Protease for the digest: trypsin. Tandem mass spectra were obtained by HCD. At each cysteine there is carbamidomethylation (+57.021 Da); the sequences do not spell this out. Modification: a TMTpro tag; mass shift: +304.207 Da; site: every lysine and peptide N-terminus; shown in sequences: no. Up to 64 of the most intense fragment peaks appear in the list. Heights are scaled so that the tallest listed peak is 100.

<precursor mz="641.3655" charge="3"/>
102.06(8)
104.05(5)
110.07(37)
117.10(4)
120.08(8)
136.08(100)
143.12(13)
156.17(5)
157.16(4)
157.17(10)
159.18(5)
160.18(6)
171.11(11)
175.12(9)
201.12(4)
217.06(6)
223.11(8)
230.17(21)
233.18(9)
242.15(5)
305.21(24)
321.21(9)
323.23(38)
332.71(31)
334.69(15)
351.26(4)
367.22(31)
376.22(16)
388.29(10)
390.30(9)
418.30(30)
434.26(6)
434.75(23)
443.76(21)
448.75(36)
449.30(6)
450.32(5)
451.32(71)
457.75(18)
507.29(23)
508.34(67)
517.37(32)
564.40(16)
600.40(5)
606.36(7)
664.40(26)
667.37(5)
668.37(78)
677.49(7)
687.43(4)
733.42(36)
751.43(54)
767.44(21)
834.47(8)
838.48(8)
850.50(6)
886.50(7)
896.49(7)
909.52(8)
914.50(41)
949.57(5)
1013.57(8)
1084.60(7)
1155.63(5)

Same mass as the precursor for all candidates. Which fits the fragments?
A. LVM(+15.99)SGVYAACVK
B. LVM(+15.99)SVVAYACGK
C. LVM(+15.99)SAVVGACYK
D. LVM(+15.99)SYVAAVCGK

D. Counting the matched b and y ions gives 5 for A, 10 for B, 5 for C and 15 for D.

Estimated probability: 0.99
Peak assignments: 451.32 [y1]; 508.34 [y2]; 668.37 [y3]; 334.69 [y3^2]; 767.44 [y4]; 838.48 [y5]; 909.52 [y6]; 418.30 [b1]; 517.37 [b2]; 664.40 [b3]; 751.43 [b4]; 914.50 [b5]; 1013.57 [b6]; 1084.60 [b7]; 1155.63 [b8]; 600.40 [b3-CH4SO]; 687.43 [b4-CH4SO]; 733.42 [b4-H2O]; 850.50 [b5-CH4SO]; 896.49 [b5-H2O]; 949.57 [b6-CH4SO]; 390.30 [a1]; 886.50 [a5]; 143.12 [internal VA-CO]; 171.11 [internal VA]; 242.15 [internal VAA]; 104.05 [Imm-M]; 136.08 [Imm-Y]; 305.21 [intact tag]